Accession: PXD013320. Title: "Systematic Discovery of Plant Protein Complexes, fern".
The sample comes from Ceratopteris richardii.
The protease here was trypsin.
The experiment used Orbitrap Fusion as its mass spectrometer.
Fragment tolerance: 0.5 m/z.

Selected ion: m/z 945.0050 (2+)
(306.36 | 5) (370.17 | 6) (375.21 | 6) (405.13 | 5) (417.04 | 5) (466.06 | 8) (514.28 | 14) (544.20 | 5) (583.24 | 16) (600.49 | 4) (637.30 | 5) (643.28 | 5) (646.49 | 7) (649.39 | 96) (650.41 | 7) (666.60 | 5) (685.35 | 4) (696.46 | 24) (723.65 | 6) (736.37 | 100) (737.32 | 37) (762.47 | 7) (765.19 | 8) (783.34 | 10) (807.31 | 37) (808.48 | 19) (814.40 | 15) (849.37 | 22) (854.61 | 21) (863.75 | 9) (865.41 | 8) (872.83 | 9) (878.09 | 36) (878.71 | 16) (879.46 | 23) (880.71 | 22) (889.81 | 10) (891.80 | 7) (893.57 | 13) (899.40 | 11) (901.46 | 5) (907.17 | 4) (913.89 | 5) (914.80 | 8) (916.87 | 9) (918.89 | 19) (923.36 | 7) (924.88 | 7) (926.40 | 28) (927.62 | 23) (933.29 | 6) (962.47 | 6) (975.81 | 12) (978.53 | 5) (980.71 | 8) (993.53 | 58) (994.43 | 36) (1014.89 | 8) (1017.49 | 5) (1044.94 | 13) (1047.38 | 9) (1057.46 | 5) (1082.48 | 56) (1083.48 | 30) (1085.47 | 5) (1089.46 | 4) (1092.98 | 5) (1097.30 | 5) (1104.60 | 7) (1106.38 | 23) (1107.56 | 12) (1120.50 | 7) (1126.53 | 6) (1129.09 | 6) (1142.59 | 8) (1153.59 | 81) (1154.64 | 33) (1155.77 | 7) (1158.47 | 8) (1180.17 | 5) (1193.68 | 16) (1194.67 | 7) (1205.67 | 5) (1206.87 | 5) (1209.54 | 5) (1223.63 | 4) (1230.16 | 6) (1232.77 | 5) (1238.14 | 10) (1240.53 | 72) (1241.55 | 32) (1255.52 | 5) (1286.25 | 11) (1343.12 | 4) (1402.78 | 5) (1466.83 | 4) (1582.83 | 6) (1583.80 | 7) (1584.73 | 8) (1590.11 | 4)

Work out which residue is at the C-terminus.
R = arginine.

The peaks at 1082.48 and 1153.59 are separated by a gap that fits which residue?
Gap of 71.11 observed, consistent with residue mass 71.04 for alanine (A).

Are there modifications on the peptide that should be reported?
Yes, this peptide has acetylation on the N-terminus.

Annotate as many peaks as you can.
405.13 (y3), 583.24 (b5), 649.39 (y5), 650.41 (y5 M+1), 696.46 (b6), 736.37 (y6), 737.32 (y6 M+1), 783.34 (b7), 807.31 (y7), 808.48 (y7 M+1), 879.46 (b8-NH3 or y15-H2O++), 993.53 (y8), 994.43 (y8 M+1), 1082.48 (b9), 1083.48 (b9 M+1), 1089.46 (y9-NH3), 1106.38 (y9), 1107.56 (y9 M+1), 1153.59 (b10), 1154.64 (b10 M+1), 1193.68 (y10), 1194.67 (y10 M+1), 1223.63 (b11-NH3), 1240.53 (b11), 1241.55 (b11 M+1), 1402.78 (y12-NH3), 1466.83 (b13-H2O), 1583.80 (b14), 1584.73 (b14 M+1)

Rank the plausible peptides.
[Acetyl]-AEVQLLSLWASPFVMR (99%)

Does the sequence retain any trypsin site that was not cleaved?
No site was missed.

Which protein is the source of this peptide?
glutathione transferase (KP509_30G006900, A0A8T2QZS6), residues 2 to 17.